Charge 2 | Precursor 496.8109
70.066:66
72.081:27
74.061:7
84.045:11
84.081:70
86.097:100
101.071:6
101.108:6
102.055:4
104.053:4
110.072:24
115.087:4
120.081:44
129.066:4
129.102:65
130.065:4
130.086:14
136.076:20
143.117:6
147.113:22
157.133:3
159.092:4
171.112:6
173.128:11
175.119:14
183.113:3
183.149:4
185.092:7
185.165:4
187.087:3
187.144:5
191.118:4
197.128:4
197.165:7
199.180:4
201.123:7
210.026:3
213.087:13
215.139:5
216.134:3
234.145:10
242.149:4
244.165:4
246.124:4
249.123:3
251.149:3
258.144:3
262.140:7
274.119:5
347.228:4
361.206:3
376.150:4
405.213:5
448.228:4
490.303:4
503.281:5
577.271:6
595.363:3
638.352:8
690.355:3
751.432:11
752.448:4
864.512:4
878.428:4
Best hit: KLLGSFLSK
Posterior probability: 85%
Theoretical neutral mass: 991.6066 Da | Precursor error: +0.6 ppm | Intensity explained: 50% | Cleavages seen: 6 of 8 | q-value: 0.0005 | Peptide ends: one end was not made by the enzyme
Labelled peaks:
y1 147.113
y2 234.145
y3 347.228
y6 638.352
y7 751.432
y8 864.512
y1-H2O 129.102
y1-NH3 130.086
y2-H2O 216.134
a1 101.108
internal LGS 258.144
internal LGSF 405.213
imm K-NH3 84.081
imm L/I 86.097
imm F 120.081

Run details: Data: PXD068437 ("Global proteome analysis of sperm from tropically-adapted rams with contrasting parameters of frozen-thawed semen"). The specimen is from Ovis aries. Sample details: strain: hair sheep. Protease for the digest: trypsin. Tandem mass spectra were obtained on Q Exactive Plus.